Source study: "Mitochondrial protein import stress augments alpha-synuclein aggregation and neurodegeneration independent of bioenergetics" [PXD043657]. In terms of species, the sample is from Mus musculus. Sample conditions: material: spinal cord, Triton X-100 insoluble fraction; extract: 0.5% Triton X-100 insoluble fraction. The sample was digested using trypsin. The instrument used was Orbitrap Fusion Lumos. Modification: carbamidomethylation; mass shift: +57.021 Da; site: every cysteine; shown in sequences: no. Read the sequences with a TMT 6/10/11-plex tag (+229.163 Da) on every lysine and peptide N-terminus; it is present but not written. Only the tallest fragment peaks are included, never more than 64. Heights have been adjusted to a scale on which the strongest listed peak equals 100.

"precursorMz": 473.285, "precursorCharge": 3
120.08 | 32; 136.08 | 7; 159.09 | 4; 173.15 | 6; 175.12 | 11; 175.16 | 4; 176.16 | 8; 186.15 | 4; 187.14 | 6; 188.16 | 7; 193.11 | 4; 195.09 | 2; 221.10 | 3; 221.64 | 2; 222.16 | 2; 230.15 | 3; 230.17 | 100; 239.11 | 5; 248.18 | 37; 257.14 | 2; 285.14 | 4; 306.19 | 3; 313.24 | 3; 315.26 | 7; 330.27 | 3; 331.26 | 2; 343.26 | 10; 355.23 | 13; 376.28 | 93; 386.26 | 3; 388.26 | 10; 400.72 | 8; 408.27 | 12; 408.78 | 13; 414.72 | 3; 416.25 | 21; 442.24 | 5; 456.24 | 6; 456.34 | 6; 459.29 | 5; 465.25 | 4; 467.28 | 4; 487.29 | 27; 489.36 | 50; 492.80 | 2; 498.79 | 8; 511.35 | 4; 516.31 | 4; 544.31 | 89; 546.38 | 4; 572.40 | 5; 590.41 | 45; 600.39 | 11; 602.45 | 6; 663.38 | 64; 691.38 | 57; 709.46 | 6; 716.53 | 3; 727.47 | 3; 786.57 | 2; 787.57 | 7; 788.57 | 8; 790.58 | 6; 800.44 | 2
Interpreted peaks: 376.28 is y1 | 489.36 is y2 | 590.41 is y3 | 727.47 is y4 | 416.25 is b1 | 487.29 is b2 | 544.31 is b3 | 691.38 is b4 | 414.72 is b5(2+) | 465.25 is b6(2+) | 572.40 is y3-18 | 709.46 is y4-18 | 355.23 is y4-18(2+) | 492.80 is y7-18(2+) | 456.24 is b6-18(2+) | 388.26 is a1 | 459.29 is a2 | 516.31 is a3 | 663.38 is a4 | 467.28 is precursor-18(3+) | 221.10 is int. HT-18 | 239.11 is int. HT | 257.14 is int. FH-28 | 285.14 is int. FH | 120.08 is imm(F) | 159.09 is imm(W) | 230.17 is tag ion
Candidate: WAGFHTIK 99%
Mods: only the fixed ones
Theoretical neutral mass: 1416.8284 Da
Intensity explained: 74%
Bonds covered: 7 of 7
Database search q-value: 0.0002
From protein: SURP and G-patch domain-containing protein 2 (Sugp2, Q8CH09)
Residues: 325-332
Order taken from the database: none